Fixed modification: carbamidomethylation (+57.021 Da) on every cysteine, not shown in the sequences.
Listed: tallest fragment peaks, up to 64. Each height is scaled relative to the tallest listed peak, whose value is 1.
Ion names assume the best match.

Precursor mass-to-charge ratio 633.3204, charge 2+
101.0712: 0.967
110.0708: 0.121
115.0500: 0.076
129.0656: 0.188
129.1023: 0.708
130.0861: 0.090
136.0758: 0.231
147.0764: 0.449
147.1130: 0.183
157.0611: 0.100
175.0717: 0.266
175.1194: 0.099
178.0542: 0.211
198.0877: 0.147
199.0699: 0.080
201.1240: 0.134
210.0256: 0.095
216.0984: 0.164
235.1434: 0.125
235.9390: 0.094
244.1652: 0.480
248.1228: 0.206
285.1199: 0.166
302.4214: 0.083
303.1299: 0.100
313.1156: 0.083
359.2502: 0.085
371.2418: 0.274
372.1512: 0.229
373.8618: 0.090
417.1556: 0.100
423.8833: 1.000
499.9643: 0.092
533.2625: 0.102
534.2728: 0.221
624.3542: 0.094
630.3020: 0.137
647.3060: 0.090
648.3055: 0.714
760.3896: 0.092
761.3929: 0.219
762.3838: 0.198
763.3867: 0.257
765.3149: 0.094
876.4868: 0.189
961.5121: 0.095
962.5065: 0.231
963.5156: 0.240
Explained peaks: a1 = 101.0712; y1-H2O = 129.1023; y9 = 763.3867; y11 = 963.5156; y1 = 147.1130; b3-H2O = 285.1199; b2 = 216.0984; b2-H2O = 198.0877; b3 = 303.1299; b8 = 760.3896; y1-NH3 = 130.0861; b7 = 647.3060; b2-NH3 = 199.0699
Sequence: QSSLSSGLSGGASK
Posterior probability: 85%
Next best: something unlisted (15%)
Error: +0.3 ppm
Matched intensity: 31%
Cleavages seen: 6 of 13
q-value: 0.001
Observed mass: 1264.626 Da

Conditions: The proteins had been digested by trypsin. The peptides were measured on Orbitrap Fusion. Note that fragments of known charge are reported as if singly charged.